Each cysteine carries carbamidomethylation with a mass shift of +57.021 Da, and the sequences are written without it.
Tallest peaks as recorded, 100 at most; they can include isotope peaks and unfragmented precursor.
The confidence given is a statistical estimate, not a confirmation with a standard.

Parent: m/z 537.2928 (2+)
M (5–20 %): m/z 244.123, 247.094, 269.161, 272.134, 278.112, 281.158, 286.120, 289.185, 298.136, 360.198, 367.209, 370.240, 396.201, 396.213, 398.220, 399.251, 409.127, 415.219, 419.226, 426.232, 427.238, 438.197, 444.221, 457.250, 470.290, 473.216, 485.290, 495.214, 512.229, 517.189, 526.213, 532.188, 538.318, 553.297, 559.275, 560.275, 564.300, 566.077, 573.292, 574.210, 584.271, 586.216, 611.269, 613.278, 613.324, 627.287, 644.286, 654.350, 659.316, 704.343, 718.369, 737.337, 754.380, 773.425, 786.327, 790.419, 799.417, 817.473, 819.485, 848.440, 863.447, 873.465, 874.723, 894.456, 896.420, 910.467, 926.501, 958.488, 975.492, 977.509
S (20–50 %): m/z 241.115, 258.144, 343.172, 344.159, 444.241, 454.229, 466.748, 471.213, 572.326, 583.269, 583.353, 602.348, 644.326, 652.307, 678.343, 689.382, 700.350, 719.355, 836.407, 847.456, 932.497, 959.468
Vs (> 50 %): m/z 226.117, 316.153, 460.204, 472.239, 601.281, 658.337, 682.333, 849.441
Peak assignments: 602.35 y5 | 689.38 y6 | 817.47 y7 | 932.50 y8 | 472.24 b4 | 601.28 b5 | 700.35 b6 | 799.42 b7 | 258.14 y2-17 | 454.23 b4-18 | 583.27 b5-18 | 682.33 b6-18 | 444.24 a4 | 415.22 internal SEVV | 460.20 internal DKSE | 584.27 b5-18 isotope
Best candidate: (+42.01)-VDKSEVVQK 99%
Mods: acetylation on the N-terminus
Calculated monoisotopic mass: 1072.5764 Da
Precursor error: -5.0 ppm
Cleavages seen: 7 of 8
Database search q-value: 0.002
Order taken from the database: Q8-K9

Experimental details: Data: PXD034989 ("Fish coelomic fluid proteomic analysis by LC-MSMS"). Enzyme: trypsin. Acquired on timsTOF Pro.